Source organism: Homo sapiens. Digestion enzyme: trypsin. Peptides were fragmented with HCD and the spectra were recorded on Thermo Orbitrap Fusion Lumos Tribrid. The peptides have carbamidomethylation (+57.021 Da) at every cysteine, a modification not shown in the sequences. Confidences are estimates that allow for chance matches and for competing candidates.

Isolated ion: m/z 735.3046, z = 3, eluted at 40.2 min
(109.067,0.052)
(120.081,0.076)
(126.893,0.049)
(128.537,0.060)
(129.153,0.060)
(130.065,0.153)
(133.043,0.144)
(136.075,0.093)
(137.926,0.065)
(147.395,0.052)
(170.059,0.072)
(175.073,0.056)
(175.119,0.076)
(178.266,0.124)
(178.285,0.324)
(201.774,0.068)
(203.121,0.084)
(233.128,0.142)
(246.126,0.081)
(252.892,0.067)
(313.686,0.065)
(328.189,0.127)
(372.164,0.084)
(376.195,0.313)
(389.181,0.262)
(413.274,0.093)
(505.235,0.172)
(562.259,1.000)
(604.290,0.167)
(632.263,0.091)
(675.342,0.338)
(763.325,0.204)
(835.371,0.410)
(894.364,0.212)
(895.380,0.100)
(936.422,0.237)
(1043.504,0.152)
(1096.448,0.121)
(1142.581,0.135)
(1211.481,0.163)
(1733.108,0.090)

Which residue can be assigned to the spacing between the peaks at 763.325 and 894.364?
The distance between the peaks is 131.039, which fits the residue mass of methionine (M), 131.040.

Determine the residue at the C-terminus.
Arginine, i.e. R.

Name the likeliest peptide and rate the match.
1. PYQGWMMVDCTCLGEGSGR - firm

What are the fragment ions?
| m/z | ion |
|---|---|
| 175.119 | y1 +R |
| 376.195 | y4 +GSG |
| 505.235 | y5 +E |
| 562.259 | y6 +G |
| 675.342 | y7 +L |
| 835.371 | y8 +C |
| 936.422 | y9 +T |
| 1096.448 | y10 +C |
| 1211.481 | y11 +D |
| 389.181 | b3 +PYQ |
| 763.325 | b6 +GWM |
| 894.364 | b7 +M |
| 233.128 | a2 |
| 372.164 | internal-QGW |
| 133.043 | Imm-C(cam) |
| 136.075 | Imm-Y |

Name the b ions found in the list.
b3, b6 and b7.

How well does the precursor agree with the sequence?
Calc. m/z 735.3058, error -1.6 ppm.